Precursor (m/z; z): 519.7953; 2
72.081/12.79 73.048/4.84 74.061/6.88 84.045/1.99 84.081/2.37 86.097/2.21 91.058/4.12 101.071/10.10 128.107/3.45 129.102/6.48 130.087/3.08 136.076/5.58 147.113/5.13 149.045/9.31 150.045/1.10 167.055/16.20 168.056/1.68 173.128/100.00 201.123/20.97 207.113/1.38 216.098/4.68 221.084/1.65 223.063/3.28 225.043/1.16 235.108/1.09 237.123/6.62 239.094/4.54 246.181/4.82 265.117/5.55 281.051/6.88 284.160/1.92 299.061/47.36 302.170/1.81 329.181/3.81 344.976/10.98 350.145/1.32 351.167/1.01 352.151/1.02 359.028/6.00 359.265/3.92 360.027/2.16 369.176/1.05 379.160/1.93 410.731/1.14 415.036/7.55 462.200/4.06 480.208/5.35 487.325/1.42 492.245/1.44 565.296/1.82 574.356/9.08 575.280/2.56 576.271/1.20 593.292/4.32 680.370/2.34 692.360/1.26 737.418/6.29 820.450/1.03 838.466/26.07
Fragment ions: 72.081 = Imm-V, 74.061 = a1, 84.045 = Imm-Q-17, 84.081 = Imm-K-17, 86.097 = Imm-L/I, 101.071 = Imm-Q, 129.102 = y1-18, 130.087 = y1-17, 136.076 = Imm-Y, 147.113 = y1, 173.128 = a2, 201.123 = b2, 216.098 = SQ internal, 237.123 = TY-28 internal, 246.181 = y2, 265.117 = TY internal, 284.160 = b3-18, 302.170 = b3, 329.181 = SQI internal, 352.151 = TYS internal, 359.265 = y3, 379.160 = YSQ internal, 410.731 = y7-18(2+), 480.208 = TYSQ internal, 487.325 = y4, 492.245 = YSQI internal, 574.356 = y5, 737.418 = y6, 820.450 = y7-18, 838.466 = y7
Candidate: TVTYSQIVK
Probability correct: 99%
Share of listed intensity explained: 63%
Backbone bonds with an ion: 7 of 8
Stretches of unproven order: T1-V2

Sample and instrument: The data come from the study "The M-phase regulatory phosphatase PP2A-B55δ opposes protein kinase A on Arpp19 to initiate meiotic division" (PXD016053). The material is from Xenopus laevis. Protein digestion was performed with trypsin. For these measurements the instrument was Q Exactive Plus.